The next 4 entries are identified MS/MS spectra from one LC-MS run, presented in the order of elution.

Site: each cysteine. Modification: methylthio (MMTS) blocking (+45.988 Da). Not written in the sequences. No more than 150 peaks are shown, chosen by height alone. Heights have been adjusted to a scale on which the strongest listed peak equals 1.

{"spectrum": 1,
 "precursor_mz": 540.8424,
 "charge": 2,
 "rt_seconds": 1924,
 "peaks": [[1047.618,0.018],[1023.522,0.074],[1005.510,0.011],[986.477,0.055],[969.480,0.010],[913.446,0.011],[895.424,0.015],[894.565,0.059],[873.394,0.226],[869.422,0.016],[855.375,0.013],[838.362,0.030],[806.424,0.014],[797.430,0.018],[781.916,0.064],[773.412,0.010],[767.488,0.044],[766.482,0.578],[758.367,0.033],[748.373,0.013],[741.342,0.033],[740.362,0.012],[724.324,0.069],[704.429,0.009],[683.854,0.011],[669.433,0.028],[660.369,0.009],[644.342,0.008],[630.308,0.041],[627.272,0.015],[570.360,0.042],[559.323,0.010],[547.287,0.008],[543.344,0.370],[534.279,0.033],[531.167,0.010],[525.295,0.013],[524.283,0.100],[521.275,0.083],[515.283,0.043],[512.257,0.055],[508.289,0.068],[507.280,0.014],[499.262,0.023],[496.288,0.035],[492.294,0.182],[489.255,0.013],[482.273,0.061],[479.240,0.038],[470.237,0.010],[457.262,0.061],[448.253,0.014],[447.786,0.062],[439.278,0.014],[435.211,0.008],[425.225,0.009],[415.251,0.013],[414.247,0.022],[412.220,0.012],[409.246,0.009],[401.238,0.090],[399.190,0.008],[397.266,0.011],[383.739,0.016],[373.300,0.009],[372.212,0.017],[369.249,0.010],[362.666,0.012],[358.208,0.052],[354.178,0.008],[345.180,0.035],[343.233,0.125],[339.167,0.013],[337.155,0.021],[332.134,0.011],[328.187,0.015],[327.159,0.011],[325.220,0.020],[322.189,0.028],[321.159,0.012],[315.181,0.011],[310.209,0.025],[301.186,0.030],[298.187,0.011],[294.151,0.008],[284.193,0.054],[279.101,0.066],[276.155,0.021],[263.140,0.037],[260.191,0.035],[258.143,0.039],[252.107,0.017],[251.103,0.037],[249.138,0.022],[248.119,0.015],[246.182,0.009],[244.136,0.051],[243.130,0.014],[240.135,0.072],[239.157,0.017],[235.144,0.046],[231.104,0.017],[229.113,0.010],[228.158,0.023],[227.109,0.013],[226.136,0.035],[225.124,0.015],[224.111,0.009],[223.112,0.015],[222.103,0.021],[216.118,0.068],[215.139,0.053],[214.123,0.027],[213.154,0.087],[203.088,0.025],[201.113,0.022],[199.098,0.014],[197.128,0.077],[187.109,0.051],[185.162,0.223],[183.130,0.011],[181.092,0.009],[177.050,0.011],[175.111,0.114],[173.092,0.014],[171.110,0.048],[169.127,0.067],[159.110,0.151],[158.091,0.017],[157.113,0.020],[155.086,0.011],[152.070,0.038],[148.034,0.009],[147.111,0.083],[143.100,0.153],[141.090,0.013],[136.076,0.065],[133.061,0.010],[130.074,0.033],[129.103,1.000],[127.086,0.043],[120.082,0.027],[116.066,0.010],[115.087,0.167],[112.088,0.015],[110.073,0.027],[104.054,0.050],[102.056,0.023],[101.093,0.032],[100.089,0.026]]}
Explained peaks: 147.111 (y1 +K); 301.186 (y3 +GP); 358.208 (y4 +G); 570.360 (y6 +IV); 669.433 (y7 +V); 766.482 (y8 +P); 383.739 (y8²⁺); 894.565 (y9 +K); 447.786 (y9²⁺); 187.109 (b2 +SV); 129.103 (y1-H2O); 439.278 (y9-NH3²⁺); 159.110 (a2); 767.488 (y8 M+1)
Candidates, best first: {"SVKPVIVGGPK": "99%"}

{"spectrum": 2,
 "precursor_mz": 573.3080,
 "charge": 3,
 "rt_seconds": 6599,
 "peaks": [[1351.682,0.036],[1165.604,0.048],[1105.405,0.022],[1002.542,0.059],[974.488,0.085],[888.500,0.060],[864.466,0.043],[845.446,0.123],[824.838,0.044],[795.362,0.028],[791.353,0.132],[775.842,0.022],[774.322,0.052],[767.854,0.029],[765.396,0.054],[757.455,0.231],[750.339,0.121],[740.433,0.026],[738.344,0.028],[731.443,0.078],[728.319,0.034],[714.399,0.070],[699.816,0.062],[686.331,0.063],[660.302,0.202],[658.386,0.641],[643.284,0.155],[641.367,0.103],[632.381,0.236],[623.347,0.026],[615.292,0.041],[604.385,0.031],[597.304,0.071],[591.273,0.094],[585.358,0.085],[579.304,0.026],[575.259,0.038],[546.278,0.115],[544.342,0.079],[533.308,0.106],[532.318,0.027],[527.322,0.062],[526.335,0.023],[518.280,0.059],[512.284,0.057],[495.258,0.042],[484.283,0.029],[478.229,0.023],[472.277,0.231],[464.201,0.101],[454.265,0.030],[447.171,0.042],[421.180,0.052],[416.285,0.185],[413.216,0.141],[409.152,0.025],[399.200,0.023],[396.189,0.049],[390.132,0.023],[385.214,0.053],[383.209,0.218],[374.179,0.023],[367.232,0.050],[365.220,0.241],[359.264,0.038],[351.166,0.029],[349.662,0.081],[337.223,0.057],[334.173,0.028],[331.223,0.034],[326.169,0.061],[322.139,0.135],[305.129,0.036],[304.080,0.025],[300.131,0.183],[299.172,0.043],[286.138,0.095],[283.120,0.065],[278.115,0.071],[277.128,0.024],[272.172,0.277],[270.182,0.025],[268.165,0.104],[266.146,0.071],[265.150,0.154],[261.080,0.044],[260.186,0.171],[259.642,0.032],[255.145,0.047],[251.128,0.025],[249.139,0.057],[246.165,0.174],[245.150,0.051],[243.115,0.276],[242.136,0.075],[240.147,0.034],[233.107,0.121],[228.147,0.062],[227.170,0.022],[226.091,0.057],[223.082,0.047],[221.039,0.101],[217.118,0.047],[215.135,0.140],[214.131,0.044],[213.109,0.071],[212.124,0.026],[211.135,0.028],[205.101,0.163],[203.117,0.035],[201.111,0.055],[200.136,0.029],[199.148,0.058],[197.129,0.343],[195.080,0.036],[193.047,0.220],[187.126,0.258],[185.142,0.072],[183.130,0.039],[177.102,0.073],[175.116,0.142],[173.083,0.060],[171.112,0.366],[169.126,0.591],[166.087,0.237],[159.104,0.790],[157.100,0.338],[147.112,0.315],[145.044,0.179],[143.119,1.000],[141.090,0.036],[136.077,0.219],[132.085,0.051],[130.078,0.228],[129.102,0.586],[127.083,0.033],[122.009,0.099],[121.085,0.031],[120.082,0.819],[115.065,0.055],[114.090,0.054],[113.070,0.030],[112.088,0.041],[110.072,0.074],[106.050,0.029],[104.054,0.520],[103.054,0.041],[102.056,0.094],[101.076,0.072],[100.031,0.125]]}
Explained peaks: 147.112 (y1 +K); 359.264 (y3 +LV); 416.285 (y4 +G); 544.342 (y5 +Q); 658.386 (y6 +N); 757.455 (y7 +V); 888.500 (y8 +M); 1002.542 (y9 +N); 1165.604 (y10 +Y); 1351.682 (y11 +W); 171.112 (b2 +AV); 268.165 (b3 +P); 367.232 (b4 +V); 129.102 (y1-H2O); 200.136 (y4-NH3²⁺); 527.322 (y5-NH3); 740.433 (y7-NH3); 143.119 (a2); 270.182 (GLV internal); 299.172 (QGL internal); 300.131 (NQG internal); 383.209 (PVW internal); 399.200 (VNQG internal); 409.152 (YNM internal); 413.216 (NQGL internal); 791.353 (PVWYNM internal); 104.054 (imm(M)); 136.077 (imm(Y))
Candidates, best first: {"AVPVWYNMVNQGLVK": "99%"}

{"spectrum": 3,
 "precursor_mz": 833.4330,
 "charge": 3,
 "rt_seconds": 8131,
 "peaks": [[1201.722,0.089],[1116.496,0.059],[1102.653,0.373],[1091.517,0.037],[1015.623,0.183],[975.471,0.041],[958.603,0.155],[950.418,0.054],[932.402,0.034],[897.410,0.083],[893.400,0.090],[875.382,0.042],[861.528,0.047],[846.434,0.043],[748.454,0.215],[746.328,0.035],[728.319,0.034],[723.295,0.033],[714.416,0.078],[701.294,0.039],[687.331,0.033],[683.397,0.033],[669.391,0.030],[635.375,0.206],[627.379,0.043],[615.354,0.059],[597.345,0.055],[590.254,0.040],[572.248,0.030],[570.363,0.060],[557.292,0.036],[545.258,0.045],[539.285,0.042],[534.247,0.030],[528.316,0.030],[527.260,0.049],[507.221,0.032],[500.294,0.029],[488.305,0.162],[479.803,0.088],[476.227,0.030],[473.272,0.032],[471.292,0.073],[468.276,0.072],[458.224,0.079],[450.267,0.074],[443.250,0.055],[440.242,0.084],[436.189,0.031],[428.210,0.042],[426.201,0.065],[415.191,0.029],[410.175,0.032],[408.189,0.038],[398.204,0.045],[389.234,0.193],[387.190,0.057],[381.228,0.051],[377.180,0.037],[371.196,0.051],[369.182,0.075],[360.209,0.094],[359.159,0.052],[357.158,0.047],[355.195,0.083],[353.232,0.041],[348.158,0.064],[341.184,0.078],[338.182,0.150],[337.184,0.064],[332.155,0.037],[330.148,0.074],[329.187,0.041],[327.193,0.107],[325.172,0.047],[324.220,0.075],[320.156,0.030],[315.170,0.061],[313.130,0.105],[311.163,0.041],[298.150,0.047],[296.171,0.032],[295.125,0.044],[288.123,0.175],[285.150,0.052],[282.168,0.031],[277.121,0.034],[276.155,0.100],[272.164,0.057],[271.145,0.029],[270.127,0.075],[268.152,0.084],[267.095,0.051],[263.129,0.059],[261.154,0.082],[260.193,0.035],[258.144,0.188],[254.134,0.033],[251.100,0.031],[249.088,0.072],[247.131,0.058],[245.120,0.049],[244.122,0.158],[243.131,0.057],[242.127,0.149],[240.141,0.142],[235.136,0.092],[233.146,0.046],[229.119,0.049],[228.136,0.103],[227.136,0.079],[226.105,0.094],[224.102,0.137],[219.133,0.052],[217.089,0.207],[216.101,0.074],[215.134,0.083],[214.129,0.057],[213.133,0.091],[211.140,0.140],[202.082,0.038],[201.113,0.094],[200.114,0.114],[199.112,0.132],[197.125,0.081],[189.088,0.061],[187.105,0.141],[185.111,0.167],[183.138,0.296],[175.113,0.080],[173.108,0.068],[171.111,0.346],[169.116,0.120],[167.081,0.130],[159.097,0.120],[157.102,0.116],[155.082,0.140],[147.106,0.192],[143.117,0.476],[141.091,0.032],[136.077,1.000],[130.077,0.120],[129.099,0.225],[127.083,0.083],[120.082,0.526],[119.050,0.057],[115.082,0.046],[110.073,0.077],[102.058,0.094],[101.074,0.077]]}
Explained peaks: 276.155 (y2 +EK); 389.234 (y3 +L); 488.305 (y4 +V); 635.375 (y5 +F); 748.454 (y6 +L); 861.528 (y7 +I); 958.603 (y8 +P); 479.803 (y8²⁺); 1015.623 (y9 +G); 1102.653 (y10 +S); 1201.722 (y11 +V); 171.111 (b2 +AV); 258.144 (b3 +S); 387.190 (b4 +E); 458.224 (b5 +A); 545.258 (b6 +S); 746.328 (b8 +SN); 893.400 (b9 +F); 950.418 (b10 +G); 471.292 (y8-NH3²⁺); 369.182 (b4-H2O); 728.319 (b8-H2O); 875.382 (b9-H2O); 932.402 (b10-H2O); 1116.496 (b12-H2O); 143.117 (a2); 155.082 (GP internal); 202.082 (SN internal); 243.131 (LE internal); 251.100 (SY internal); 341.184 (VSGP internal); 348.158 (PSY internal); 355.195 (SGPI internal); 570.363 (PILFV internal); 120.082 (imm(F)); 136.077 (imm(Y))
Candidates, best first: {"AVSEASSNFGPSYVSGPILFVLEK": "99%"}

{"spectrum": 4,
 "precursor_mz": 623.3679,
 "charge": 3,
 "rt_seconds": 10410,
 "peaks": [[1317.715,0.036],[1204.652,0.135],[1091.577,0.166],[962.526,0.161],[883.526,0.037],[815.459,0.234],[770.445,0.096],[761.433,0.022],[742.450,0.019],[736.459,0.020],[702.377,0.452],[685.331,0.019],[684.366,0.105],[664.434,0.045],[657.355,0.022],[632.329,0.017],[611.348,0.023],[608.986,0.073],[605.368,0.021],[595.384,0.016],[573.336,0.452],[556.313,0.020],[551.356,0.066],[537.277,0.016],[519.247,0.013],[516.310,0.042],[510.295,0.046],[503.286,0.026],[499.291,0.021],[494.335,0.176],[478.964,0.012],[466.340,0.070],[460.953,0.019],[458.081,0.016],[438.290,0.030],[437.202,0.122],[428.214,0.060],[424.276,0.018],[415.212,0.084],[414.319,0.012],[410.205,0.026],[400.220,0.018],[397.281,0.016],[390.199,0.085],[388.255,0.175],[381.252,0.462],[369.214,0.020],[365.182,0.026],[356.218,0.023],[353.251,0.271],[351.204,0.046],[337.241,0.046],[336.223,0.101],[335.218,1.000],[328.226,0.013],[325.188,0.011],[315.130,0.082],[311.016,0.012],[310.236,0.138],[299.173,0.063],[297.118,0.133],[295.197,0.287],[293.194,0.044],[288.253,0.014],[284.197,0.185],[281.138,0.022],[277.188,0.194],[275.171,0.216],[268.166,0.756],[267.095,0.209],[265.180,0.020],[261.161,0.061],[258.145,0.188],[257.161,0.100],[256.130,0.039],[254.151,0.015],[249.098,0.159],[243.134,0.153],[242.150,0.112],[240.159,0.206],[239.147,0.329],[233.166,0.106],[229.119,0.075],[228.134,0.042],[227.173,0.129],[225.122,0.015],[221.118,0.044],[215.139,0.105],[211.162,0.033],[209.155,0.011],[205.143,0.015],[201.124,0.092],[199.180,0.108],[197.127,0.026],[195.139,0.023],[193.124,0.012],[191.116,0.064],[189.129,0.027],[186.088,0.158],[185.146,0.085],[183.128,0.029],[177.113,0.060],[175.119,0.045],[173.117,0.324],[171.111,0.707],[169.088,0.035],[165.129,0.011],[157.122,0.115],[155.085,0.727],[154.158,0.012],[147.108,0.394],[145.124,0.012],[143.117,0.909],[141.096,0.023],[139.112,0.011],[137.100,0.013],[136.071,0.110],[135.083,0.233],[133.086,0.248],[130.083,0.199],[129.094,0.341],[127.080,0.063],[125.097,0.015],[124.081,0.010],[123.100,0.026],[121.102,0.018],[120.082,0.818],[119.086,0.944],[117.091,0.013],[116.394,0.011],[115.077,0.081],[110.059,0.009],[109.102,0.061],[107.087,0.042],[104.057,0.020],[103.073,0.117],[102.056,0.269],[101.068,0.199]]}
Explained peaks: 275.171 (y2 +QK); 388.255 (y3 +L); 516.310 (y4 +Q); 573.336 (y5 +G); 702.377 (y6 +E); 815.459 (y7 +L); 962.526 (y8 +F); 1091.577 (y9 +E); 1204.652 (y10 +L); 1317.715 (y11 +I); 171.111 (b2 +GI); 284.197 (b3 +I); 381.252 (b4 +P); 551.356 (b6 +GI); 664.434 (b7 +I); 257.161 (y2-H2O); 258.145 (y2-NH3); 499.291 (y4-NH3); 556.313 (y5-NH3); 684.366 (y6-H2O); 537.277 (y9-H2O²⁺); 143.117 (a2); 353.251 (a4); 268.166 (IPG internal); 297.118 (EGQ-H2O internal); 299.173 (GQL internal); 315.130 (EGQ internal); 356.218 (ILE internal); 390.199 (LEF internal); 397.281 (GIIL internal); 428.214 (LEGQ internal); 494.335 (PGIIL internal); 503.286 (ILEF internal); 519.247 (EFLE internal); 102.056 (imm(E)); 120.082 (imm(F))
Candidates, best first: {"GIIPGIILEFLEGQLQK": "99%"}

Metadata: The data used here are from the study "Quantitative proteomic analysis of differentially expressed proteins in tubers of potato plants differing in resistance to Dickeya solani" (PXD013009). Sampled organism(s): Solanum tuberosum. Sample conditions: material: tuber tissue. Digestion: trypsin. Instrument used: Q Exactive.